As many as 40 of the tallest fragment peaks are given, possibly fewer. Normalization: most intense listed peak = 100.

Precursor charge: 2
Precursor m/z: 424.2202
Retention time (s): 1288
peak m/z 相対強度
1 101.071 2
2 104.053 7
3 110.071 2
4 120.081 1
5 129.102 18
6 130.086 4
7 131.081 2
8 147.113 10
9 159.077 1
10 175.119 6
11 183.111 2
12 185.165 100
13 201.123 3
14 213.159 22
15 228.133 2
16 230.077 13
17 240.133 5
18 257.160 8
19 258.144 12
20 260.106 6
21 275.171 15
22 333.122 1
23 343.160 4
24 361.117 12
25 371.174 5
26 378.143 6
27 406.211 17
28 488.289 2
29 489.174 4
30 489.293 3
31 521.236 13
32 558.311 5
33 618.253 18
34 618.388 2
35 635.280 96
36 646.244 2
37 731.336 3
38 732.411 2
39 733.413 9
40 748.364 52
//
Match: VLNDMQK
Estimated confidence: 99%
PTMs: none; Elemental formula: C35H62N10O12S; Calculated monoisotopic mass: 846.4269 Da; Mass error: -1.3 ppm; Bonds covered: 6 of 6; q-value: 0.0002; Species: Toxoplasma gondii; Observed mass: 846.426 Da; Order not fixed by the main ion series: none
Fragment annotation: 101.07 = immonium Q, 104.05 = immonium M, 129.10 = y1-H2O+, 130.09 = y1-NH3+, 147.11 = y1+, 185.17 = a2+, 213.16 = b2+, 228.13 = LN internal, 230.08 = ND internal, 257.16 = y2-H2O+, 258.14 = y2-NH3+, 260.11 = MQ internal, 275.17 = y2+, 343.16 = LND internal, 361.12 = NDM internal, 406.21 = y3+, 489.17 = NDMQ internal, 521.24 = y4+, 618.25 = y5-NH3+, 635.28 = y5+, 731.34 = y6-NH3+, 748.36 = y6+

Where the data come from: Material from Toxoplasma gondii RH was analysed. Proteolytic enzyme: trypsin. Source instrument: Q Exactive.